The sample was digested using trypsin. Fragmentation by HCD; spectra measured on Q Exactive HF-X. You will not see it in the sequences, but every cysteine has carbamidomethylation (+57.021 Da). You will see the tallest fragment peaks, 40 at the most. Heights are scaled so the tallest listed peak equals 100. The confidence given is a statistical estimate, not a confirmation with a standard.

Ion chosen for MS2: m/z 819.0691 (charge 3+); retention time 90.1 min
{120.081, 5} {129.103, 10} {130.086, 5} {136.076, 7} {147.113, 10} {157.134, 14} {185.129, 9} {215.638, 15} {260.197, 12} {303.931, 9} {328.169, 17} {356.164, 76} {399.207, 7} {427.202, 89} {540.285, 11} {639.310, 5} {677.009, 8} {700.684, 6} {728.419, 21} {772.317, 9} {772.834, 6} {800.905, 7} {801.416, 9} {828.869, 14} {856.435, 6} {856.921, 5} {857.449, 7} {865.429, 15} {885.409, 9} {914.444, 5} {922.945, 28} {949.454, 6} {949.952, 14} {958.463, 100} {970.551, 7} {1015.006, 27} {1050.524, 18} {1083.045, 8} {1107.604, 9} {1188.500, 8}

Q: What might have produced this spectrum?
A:
- [Gln->pyro-Glu]-QMIAIADENQNHHLEPEEILK, probability 0.99

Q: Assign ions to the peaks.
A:
129.10 y1-H2O
130.09 y1-NH3
147.11 y1
157.13 int. IA-CO
185.13 int. IA
260.20 y2
328.17 a3
356.16 b3
399.21 a4
427.20 b4
540.29 b5
700.68 y18³⁺
728.42 y6
800.91 y13²⁺
856.92 y14-NH3²⁺
865.43 y14²⁺
922.95 y15²⁺
949.45 y16-H2O²⁺
949.95 y16-NH3²⁺
958.46 y16²⁺
970.55 y8
1015.01 y17²⁺
1050.52 y18²⁺
1107.60 y9